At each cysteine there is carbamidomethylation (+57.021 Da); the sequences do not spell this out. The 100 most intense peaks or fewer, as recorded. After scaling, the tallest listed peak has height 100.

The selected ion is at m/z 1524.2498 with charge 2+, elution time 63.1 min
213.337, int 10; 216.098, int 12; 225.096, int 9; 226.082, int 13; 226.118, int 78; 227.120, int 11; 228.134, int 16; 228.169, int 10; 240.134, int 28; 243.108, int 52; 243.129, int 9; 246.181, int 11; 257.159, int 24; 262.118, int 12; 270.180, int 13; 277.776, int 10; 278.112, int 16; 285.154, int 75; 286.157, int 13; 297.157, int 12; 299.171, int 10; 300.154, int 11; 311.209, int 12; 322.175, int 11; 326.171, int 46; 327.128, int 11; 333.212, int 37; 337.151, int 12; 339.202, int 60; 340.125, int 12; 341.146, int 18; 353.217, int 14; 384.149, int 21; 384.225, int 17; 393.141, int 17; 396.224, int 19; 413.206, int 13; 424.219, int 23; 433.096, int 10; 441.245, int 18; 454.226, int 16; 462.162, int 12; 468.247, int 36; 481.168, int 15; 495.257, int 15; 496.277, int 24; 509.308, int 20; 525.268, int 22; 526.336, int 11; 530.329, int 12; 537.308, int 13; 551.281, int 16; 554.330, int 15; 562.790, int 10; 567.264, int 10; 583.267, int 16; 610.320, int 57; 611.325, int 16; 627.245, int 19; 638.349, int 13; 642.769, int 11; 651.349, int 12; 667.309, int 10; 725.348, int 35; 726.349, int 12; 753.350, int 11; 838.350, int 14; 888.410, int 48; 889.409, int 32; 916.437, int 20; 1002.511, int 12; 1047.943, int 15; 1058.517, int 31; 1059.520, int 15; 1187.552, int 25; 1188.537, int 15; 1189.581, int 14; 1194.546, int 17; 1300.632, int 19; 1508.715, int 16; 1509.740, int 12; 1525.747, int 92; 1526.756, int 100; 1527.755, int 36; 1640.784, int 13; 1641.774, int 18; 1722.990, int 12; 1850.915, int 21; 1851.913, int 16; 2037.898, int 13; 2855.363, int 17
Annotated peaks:
* 246.181 = y_2
* 333.212 = y_3
* 496.277 = y_4
* 610.320 = y_5
* 725.348 = y_6
* 888.410 = y_7
* 1058.517 = y_9
* 1187.552 = y_10
* 1300.632 = y_11
* 1640.784 = y_14
* 1850.915 = y_16
* 285.154 = b_3
* 384.225 = b_4
* 441.245 = b_5
* 554.330 = b_6
* 228.169 = y_2-H2O
* 1508.715 = y_13-NH3
* 424.219 = b_5-NH3
* 537.308 = b_6-NH3
* 651.349 = b_7-NH3
* 257.159 = a_3
* 526.336 = a_6
* 270.180 = int IVG
* 300.154 = int IEG
* 326.171 = int PID
* 339.202 = int PQI
* 341.146 = int DPQ
* 393.141 = int YDN
* 454.226 = int IDPQ
* 468.247 = int PQIE
* 525.268 = int PQIEG
* 551.281 = int PIDPQ
* 638.349 = int PQIEGI
* 286.157 = b_3 iso1
* 611.325 = y_5 iso1
* 726.349 = y_6 iso1
* 889.409 = y_7 iso1
* 1059.520 = y_9 iso1
* 1641.774 = y_14 iso1
* 1851.913 = y_16 iso1
Leading candidate: GNIVGLNQNTGEPIDPQIEGIYDNYSVK
Reliability: 99%
Other candidates: none found
Modified residues: none
Theoretical neutral mass: 3046.4884 Da
Matched intensity: 49%
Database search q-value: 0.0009
Measured neutral mass: 3046.485 Da
Stretches of unproven order: G1-I3, N7-E12, P13-I14, D15-Q17, G20-I21, V27-K28

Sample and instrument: The protein sample was treated with trypsin for digestion. Acquired with HCD fragmentation.